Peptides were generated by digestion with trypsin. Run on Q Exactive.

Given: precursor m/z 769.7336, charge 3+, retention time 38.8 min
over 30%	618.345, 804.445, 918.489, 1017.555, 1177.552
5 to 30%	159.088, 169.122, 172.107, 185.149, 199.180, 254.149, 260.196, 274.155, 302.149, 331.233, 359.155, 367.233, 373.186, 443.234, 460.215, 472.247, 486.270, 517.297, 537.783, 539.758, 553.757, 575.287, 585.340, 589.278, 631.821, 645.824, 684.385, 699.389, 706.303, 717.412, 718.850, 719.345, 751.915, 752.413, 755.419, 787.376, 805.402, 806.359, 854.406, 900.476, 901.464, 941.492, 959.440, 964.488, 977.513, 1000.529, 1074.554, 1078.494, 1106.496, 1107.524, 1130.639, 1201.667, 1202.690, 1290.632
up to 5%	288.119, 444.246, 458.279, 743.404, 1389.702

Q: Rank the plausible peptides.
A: VKDEEGFPGFALVNSVTGEAIK
Confidence: 99%

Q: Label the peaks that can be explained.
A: y2 +IK at 260.196 | y3 +A at 331.233 | y5 +GE at 517.297 | y6 +T at 618.345 | y7 +V at 717.412 | y8 +S at 804.445 | y9 +N at 918.489 | y10 +V at 1017.555 | y11 +L at 1130.639 | y12 +A at 1201.667 | y15++ +PGF at 751.915 | b9 at 959.440 | b10++ +F at 553.757 | b11 +A at 1177.552 | b11++ at 589.278 | b12 +L at 1290.632 | b12++ at 645.824 | b13 +V at 1389.702 | y9-H2O at 900.476 | y9-NH3 at 901.464 | y10-NH3 at 1000.529 | y15-NH3++ at 743.404 | internal TGE at 288.119 | internal GFP at 302.149 | internal TGEA at 359.155 | internal PGFA at 373.186 | internal PGFAL at 486.270 | internal PGFALV at 585.340 | y15++ isotope at 752.413

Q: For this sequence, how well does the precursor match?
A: With a calculated m/z of 769.7338, the error comes to -0.2 ppm.

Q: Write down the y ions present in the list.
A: y2, y3, y5, y6, y7, y8, y9, y10, y11, y12 and y15.